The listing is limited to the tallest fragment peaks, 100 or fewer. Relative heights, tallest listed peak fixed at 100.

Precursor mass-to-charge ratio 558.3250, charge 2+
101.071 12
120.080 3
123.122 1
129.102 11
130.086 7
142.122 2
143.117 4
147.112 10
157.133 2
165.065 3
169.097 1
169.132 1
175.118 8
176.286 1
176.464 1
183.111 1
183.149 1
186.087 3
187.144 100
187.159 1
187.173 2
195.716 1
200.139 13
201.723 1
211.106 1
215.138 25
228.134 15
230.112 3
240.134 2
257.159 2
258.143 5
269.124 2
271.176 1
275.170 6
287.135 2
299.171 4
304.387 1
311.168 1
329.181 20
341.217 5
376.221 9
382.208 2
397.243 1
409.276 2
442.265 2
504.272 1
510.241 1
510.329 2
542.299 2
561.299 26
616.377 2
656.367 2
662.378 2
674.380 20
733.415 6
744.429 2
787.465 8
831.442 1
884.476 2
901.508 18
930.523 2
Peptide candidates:
1. TLNLLGQTQK - 0.99
Modifications: none
Chemical formula: C48H86N14O16
Theoretical neutral mass: 1114.6346 Da
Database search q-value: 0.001
Peak labels: y1 (147.112), y2 (275.170), y3 (376.221), y4 (504.272), y5 (561.299), y6 (674.380), y7 (787.465), y8 (901.508), b2 (215.138), b3 (329.181), b4 (442.265), y1-H2O (129.102), y1-NH3 (130.086), y2-H2O (257.159), y2-NH3 (258.143), y6-H2O (656.367), y8-NH3 (884.476), b3-H2O (311.168), a2 (187.144), internal-GQ (186.087), internal-LN-CO (200.139), internal-LN (228.134), internal-QT (230.112), internal-GQT-H2O (269.124), internal-GQT (287.135), internal-LGQ (299.171), internal-LNL (341.217), Q immonium (101.071)

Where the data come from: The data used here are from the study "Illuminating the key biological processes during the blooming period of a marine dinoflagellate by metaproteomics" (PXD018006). Source species: Prorocentrum donghaiense. Sample details: material: cells (field phytoplankton); setting: coastal sea, dinoflagellate bloom area; extract: tryptic peptides, high-pH reversed-phase fraction. Cleaved with trypsin. Mass spectrometer: Q Exactive HF. Fragmentation method: HCD.